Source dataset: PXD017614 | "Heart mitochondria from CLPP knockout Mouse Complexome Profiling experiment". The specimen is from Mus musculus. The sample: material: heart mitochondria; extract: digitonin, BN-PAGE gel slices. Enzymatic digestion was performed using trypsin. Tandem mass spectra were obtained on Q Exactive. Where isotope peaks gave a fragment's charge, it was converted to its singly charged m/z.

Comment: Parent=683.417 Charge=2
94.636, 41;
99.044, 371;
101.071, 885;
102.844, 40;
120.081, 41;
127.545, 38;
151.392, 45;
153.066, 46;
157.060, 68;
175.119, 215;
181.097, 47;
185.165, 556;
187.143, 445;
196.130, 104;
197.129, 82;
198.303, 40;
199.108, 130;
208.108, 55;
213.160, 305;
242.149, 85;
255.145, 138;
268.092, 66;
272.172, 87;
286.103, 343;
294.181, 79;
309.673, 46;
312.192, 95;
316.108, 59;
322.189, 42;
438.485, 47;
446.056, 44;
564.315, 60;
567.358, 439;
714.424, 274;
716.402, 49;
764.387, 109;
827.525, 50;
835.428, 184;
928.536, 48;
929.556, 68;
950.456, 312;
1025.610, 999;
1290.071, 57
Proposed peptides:
* VLQPTIFPVVPR [0.99]
Monoisotopic mass: 1364.8180 Da
Share of listed intensity explained: 61%
Bond coverage: 7 of 11
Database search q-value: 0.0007
From protein: Long-chain-fatty-acid--CoA ligase 1 (Acsl1, P41216)
Residues: 358-369
Protein's organism: Mus musculus
Precursor neutral mass: 1364.819 Da
Peaks accounted for:
101.071  immonium Q
120.081  immonium F
175.119  y1
181.097  internal PT-18
185.165  a2
197.129  internal PV
199.108  internal PT
213.160  b2
242.149  internal LQ
255.145  y2-17
272.172  y2
294.181  internal PTI-18
312.192  internal PTI
567.358  y5
714.424  y6
827.525  y7
1025.610  y9